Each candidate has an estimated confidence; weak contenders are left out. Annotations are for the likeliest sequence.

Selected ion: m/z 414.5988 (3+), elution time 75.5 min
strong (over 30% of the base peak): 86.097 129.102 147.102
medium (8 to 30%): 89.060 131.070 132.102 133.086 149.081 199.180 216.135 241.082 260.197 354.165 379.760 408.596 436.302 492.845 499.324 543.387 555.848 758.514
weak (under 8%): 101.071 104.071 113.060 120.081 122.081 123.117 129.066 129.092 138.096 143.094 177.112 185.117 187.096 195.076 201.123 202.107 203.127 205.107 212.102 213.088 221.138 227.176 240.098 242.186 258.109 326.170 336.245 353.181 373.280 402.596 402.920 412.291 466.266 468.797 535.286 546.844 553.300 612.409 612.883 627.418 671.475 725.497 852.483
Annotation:
132.102: y1
260.197: y2
373.280: y3
543.387: y5
671.475: y6
336.245: y6^2+
758.514: y7
379.760: y7^2+
436.302: y8^2+
492.845: y9^2+
258.109: b2
555.848: b10^2+
242.186: y2-H2O
240.098: b2-H2O
241.082: b2-NH3
353.181: b3-H2O
354.165: b3-NH3
466.266: b4-H2O
553.300: b5-H2O
852.483: b8-NH3
546.844: b10-H2O^2+
101.071: a1
408.596: p-H2O^3+
199.180: int. LL-CO
201.123: int. LS
216.135: int. SK
227.176: int. LL
412.291: int. KGLI
86.097: Imm-L/I
Peptide matches:
  QELLSKGLIKL | 99%
Theoretical neutral mass: 1240.7755 Da
Bond coverage: 8 of 10
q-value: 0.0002
From protein: Small ribosomal subunit protein eS25 (RPS25, P62851)
Measured neutral mass: 1240.775 Da

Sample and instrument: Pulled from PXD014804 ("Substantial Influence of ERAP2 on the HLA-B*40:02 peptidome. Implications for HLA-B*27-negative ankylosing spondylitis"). The sample analysed here came from Homo sapiens. Conditions of this sample: strain: HMy2.C1R transfected with HLA-B*40:02; material: B lymphoblastoid cells; extract: HLA class I-bound peptides (W6/32 immunoaffinity, acid elution). The peptides were measured without protease digestion. Fragment spectra were generated by HCD and measured on Q Exactive.